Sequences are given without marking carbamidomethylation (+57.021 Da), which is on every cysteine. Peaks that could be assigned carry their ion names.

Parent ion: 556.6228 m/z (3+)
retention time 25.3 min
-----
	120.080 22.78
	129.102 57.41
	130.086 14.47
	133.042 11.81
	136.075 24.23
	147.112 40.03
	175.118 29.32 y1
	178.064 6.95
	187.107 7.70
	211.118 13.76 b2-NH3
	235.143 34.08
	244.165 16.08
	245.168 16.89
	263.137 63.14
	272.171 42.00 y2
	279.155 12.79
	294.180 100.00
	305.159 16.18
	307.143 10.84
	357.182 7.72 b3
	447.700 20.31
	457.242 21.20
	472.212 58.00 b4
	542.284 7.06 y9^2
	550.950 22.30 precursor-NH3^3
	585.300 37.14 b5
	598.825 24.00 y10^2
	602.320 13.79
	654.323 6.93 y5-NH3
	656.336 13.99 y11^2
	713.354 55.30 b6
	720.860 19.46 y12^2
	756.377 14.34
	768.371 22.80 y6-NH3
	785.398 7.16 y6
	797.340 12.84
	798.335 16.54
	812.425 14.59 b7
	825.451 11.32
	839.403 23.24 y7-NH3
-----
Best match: AREDIQVANNERPR
ID confidence: secure, 99%
Elemental formula: C67H114N26O24 | Calculated mass: 1666.8499 Da | Error: -2.0 ppm | Bond coverage: 9 of 13 | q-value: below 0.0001 | Neutral mass: 1666.847 Da

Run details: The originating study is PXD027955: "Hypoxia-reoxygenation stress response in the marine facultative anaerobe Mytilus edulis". Sample from Mytilus edulis. Experimental condition: material: digestive gland mitochondria; extract: phosphoprotein enrichment; treatment: hypoxia-reoxygenation (10 min anoxia, 15 min reoxygenation). Digestion protease: trypsin. Instrument | Q Exactive.